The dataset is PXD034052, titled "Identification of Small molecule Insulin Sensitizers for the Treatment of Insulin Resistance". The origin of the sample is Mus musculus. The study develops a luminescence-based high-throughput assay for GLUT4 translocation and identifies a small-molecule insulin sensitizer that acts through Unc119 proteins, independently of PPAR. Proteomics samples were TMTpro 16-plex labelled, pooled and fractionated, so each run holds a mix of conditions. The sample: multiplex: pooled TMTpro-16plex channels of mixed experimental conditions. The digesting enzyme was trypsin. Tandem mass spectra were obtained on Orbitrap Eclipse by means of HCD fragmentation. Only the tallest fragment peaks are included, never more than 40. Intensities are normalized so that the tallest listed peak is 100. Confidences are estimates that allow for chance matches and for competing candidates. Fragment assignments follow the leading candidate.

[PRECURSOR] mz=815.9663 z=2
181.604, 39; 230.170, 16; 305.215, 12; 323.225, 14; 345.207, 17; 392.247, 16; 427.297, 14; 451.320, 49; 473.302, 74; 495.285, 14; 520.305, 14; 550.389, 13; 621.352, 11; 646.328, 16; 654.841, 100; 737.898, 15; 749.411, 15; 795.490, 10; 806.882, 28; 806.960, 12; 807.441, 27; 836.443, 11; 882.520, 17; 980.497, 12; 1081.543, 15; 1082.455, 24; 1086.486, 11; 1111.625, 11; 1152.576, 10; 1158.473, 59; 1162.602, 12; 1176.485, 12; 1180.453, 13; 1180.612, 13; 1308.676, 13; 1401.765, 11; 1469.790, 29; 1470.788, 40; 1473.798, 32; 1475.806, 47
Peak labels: 451.320 is y1, 882.520 is y6, 392.247 is b1, 1081.543 is b8, 749.411 is b4, 520.305 is b2, 1180.612 is b9, 550.389 is y2, 806.960 is precursor-H2O++, 980.497 is b7, 1162.602 is b9-H2O, 305.215 is whole tag, 621.352 is b3, 1111.625 is y8, 836.443 is b5, 795.490 is y5
Peptide call: (tmtpro)-SQTQSGSTVK(tmtpro)
Confidence in the match: 0.99
Elemental formula: C56[13C]14H121N15[15N]4O24 | Theoretical neutral mass: 1629.9183 Da | Cleavages seen: 8 of 9 | From protein: Protease 1 (P15636) | Location: 302-311 | Species: Achromobacter lyticus | Cleavage: one end was not made by the enzyme